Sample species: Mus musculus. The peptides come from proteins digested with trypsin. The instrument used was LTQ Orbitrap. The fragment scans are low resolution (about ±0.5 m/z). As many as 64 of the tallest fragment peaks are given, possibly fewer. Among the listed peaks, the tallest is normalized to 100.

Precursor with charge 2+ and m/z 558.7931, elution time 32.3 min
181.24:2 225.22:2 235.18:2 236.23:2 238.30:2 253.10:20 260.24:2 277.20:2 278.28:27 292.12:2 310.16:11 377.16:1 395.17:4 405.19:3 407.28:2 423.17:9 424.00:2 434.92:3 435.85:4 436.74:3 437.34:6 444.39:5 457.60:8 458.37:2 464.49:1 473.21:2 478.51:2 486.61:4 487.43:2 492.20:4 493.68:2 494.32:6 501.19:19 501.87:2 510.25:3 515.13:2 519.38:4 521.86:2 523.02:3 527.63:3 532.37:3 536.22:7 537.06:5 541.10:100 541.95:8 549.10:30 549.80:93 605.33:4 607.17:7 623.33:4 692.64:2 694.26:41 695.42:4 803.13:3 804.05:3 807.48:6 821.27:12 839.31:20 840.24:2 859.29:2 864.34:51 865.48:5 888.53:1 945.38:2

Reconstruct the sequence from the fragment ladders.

The precursor appears at m/z 558.7931 with charge 2+; its neutral mass is 1115.572 Da.

The y ladder begins at 19.018 (water plus a proton) and is read from the C-terminus:
y2 278.28: +259.26 = a gap that may be C(+57.02) + V, or K/Q + M (this step gives no order)
y3 407.28: +129.00 = E
y4 494.32: +87.04 = S
y6 694.26: +199.94 = a gap that may be A + E, or L/I + S, or T + V (this step gives no order)
y7 807.48: +113.22 = L/I
y8 864.34: +56.86 = G
What is left from the last y ion to MH+: 252.24 = a gap that may be D + H (this step gives no order)

b ions, from the N-terminus, starting at a proton (1.007):
b2 253.10: +252.09 = a gap that may be D + H (this step gives no order)
b3 310.16: +57.06 = G
b4 423.17: +113.01 = L/I
b5 510.25: +87.08 = S
b6 623.33: +113.08 = L/I
b8 839.31: +215.98 = a gap that may be D + T, or E + S (this step gives no order)
Taking water and the last b ion from MH+ leaves 259.26 = a gap that may be C(+57.02) + V, or K/Q + M (this step gives no order)

What the steps support is <gap 252.09>GLSLSE<gap 259.26>; they leave the rest open. Each L may be isoleucine.

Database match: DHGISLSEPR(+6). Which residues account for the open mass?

- DH: calculated 252.086, observed 252.09
- PR(+6): calculated 259.174, observed 259.26
The peptide's calculated mass is 1115.567 Da.

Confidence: very strong
What each peak is: p-H2O++ (549.80) | y8 (864.34) | y6 (694.26) | y2 (278.28) | b2 (253.10) | b8 (839.31) | y9++ (501.19) | b8-H2O (821.27) | b3 (310.16) | b4 (423.17) | y4 (494.32) | y7 (807.48) | y8 13C (865.48) | a4 (395.17) | y6 13C (695.42) | b6-H2O (605.33) | b6 (623.33) | b5-H2O (492.20) | b5 (510.25) | b4-H2O (405.19) | b8 13C (840.24) | b3-H2O (292.12) | y3 (407.28) | b4 13C (424.00)